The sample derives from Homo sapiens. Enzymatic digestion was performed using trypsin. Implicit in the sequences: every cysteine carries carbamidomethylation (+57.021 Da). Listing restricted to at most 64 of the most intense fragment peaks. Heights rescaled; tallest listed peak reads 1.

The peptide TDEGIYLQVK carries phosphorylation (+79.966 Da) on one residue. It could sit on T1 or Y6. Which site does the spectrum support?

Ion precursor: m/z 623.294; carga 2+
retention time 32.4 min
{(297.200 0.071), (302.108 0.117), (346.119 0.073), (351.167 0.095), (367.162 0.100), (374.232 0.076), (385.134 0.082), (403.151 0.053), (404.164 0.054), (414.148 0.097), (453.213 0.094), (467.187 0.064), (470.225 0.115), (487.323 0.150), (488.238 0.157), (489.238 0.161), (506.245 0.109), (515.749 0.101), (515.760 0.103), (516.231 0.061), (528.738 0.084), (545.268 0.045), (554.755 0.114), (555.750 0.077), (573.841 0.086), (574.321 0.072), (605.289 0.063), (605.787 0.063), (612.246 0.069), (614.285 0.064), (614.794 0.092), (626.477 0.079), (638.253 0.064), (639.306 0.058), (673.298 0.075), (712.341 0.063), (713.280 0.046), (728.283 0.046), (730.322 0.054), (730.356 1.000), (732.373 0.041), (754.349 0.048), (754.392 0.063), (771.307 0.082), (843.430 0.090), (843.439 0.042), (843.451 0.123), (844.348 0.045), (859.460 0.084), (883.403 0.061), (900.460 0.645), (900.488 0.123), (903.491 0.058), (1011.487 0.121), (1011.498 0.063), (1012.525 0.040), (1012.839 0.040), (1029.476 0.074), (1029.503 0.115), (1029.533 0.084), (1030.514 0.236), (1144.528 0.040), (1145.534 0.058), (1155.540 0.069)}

The modification lies on Y6, hence TDEGIY[Phospho]LQVK. It is Y6, and not T1, that fits y5 at 730.356, y7 at 900.460 and y8 at 1029.503.

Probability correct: 0.99
Fragment matches: 487.323 (y4), 730.356 (y5), 843.439 (y6), 900.460 (y7), 1029.503 (y8), 1144.528 (y9), 403.151 (b4), 516.231 (b5), 1011.487 (y8-H2O), 506.245 (y8-H2O^2+), 385.134 (b4-H2O), 488.238 (a5), 614.285 (prec-H2O^2+)